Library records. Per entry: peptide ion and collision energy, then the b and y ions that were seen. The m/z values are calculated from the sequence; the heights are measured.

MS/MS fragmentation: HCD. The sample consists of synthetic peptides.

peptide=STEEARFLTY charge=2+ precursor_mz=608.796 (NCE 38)
182.081 = 10000 = y1
283.129 = 6372 = y2
1028.505 = 5029 = y8
189.087 = 4346 = b2
770.420 = 3972 = y6
899.462 = 3811 = y7
674.310 = 2983 = b6
821.379 = 2168 = b7
934.463 = 1543 = b8
699.382 = 1091 = y5
1035.510 = 537 = b9
337.659 = 513 = b6²⁺
318.130 = 453 = b3
447.172 = 410 = b4
518.209 = 225 = b5
1129.552 = 154 = y9
396.213 = 79 = y3
411.193 = 42 = b7²⁺

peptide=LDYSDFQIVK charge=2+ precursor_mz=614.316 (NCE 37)
229.118 = 10000 = b2
836.451 = 7261 = y7
147.113 = 6523 = y1
634.392 = 5151 = y5
246.181 = 4978 = y2
359.265 = 4570 = y3
999.515 = 3652 = y8
749.419 = 3569 = y6
1114.542 = 2335 = y9
487.324 = 2289 = y4
869.368 = 946 = b7
741.309 = 229 = b6
594.241 = 221 = b5

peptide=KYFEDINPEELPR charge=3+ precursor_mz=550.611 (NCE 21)
370.701 = 10000 = y6²⁺
740.394 = 3110 = y6
514.298 = 1993 = y4
910.430 = 1940 = b7
683.304 = 1768 = b5
796.388 = 1658 = b6
427.722 = 1096 = y7²⁺
643.341 = 583 = y5
385.256 = 569 = y3
455.719 = 444 = b7²⁺
272.172 = 414 = y2
568.277 = 237 = b4
398.697 = 236 = b6²⁺
854.437 = 199 = y7
439.234 = 197 = b3
504.245 = 179 = b8²⁺
568.767 = 141 = b9²⁺
292.166 = 134 = b2
342.155 = 107 = b5²⁺
633.288 = 82 = b10²⁺
175.119 = 50 = y1
484.264 = 33 = y8²⁺
1265.568 = 31 = b10
679.833 = 26 = y11²⁺
257.653 = 24 = y4²⁺
606.299 = 24 = y10²⁺
761.365 = 13 = y12²⁺
193.132 = 11 = y3²⁺
689.830 = 10 = b11²⁺
1211.590 = 9 = y10
136.589 = 7 = y2²⁺

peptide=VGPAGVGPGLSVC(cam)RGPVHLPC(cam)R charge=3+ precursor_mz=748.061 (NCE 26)
881.454 = 10000 = y16²⁺
959.499 = 4993 = y18²⁺
852.943 = 3508 = y15²⁺
930.988 = 1754 = y17²⁺
481.277 = 1361 = b6
995.017 = 1311 = y19²⁺
382.208 = 1255 = b5
325.187 = 807 = b4
1043.543 = 682 = y20²⁺
254.150 = 643 = b3
719.364 = 586 = y12²⁺
175.119 = 456 = y1
1072.054 = 396 = y21²⁺
804.417 = 358 = y14²⁺
157.097 = 271 = b2

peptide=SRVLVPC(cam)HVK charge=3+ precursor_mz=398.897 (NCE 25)
456.293 = 10000 = b4
640.324 = 7642 = y5
320.665 = 4534 = y5²⁺
555.361 = 2852 = b5
343.209 = 1366 = b3
543.271 = 1031 = y4
383.240 = 765 = y3
147.113 = 381 = y1
228.650 = 367 = b4²⁺
246.181 = 200 = y2
475.255 = 167 = b8²⁺
278.184 = 153 = b5²⁺
192.124 = 153 = y3²⁺
244.140 = 152 = b2
812.445 = 107 = b7
739.392 = 102 = y6
370.200 = 74 = y6²⁺
326.711 = 62 = b6²⁺
172.108 = 30 = b3²⁺
272.139 = 13 = y4²⁺

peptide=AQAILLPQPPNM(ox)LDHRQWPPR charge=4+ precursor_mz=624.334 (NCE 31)
830.412 = 10000 = y13²⁺
553.944 = 5713 = y13³⁺
200.103 = 4587 = b2
942.968 = 4351 = y15²⁺
488.765 = 3967 = y7²⁺
271.140 = 3442 = b3
628.981 = 2620 = y15³⁺
497.308 = 1804 = b5
781.886 = 1780 = y12²⁺
384.224 = 1722 = b4
610.392 = 1523 = b6
666.676 = 1115 = y16³⁺
976.522 = 956 = y7
175.119 = 739 = y1
521.593 = 469 = y12³⁺
894.442 = 398 = y14²⁺
999.510 = 320 = y16²⁺

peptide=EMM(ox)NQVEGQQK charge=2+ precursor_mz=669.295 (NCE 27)
589.294 = 10000 = y5
460.251 = 8203 = y4
688.362 = 7754 = y6
930.464 = 4763 = y8
539.253 = 2529 = y9²⁺
816.421 = 2223 = y7
147.113 = 1820 = y1
275.171 = 1780 = y2
1077.499 = 1316 = y9
650.227 = 982 = b5
261.090 = 919 = b2
408.126 = 879 = b3
749.296 = 834 = b6
522.169 = 757 = b4
604.774 = 709 = y10²⁺
403.230 = 473 = y3

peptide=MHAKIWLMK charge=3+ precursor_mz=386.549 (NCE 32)
147.113 = 10000 = y1
269.107 = 5679 = b2
278.153 = 4697 = y2
391.237 = 2413 = y3
577.317 = 2041 = y4
340.144 = 1775 = b3
690.401 = 1324 = y5
513.799 = 793 = y8²⁺
581.323 = 677 = b5
384.205 = 638 = b6²⁺
506.267 = 626 = b8²⁺
440.747 = 609 = b7²⁺
880.486 = 501 = b7
889.533 = 447 = y7

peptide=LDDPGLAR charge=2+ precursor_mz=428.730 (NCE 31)
513.314 = 10000 = y5
628.341 = 1798 = y6
229.118 = 1748 = b2
743.368 = 1732 = y7
257.161 = 1604 = y5²⁺
416.262 = 1175 = y4
344.145 = 931 = b3
175.119 = 583 = y1
246.156 = 368 = y2
314.674 = 331 = y6²⁺
359.240 = 153 = y3

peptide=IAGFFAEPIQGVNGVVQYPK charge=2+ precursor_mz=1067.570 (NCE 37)
244.166 = 10000 = y2
242.150 = 8423 = b3
185.128 = 4856 = b2
407.229 = 4402 = y3
634.356 = 3618 = y5
535.287 = 2227 = y4
1398.774 = 2174 = y13
904.489 = 1954 = y8
147.113 = 1669 = y1
790.446 = 1543 = y7
1060.579 = 1510 = y10
389.218 = 1450 = b4
536.287 = 794 = b5
1188.637 = 634 = y11
607.324 = 535 = b6
733.424 = 513 = y6
1003.557 = 365 = y9
764.412 = 324 = y14²⁺
1301.721 = 323 = y12
651.364 = 318 = y12²⁺
1599.853 = 240 = b16

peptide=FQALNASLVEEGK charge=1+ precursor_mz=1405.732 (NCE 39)
276.134 = 10000 = b2
347.171 = 8994 = b3
204.134 = 2544 = y2
462.219 = 1721 = y4
333.177 = 1465 = y3
561.288 = 1148 = y5
460.255 = 616 = b4
147.113 = 565 = y1
645.336 = 555 = b6
761.404 = 377 = y7
732.367 = 365 = b7
674.372 = 274 = y6
832.441 = 264 = y8
946.484 = 222 = y9
845.452 = 195 = b8

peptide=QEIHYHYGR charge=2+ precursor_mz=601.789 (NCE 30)
671.315 = 10000 = b5
473.238 = 3853 = y7²⁺
175.119 = 3193 = y1
258.108 = 3147 = b2
832.385 = 2966 = y6
695.326 = 2715 = y5
532.263 = 2622 = y4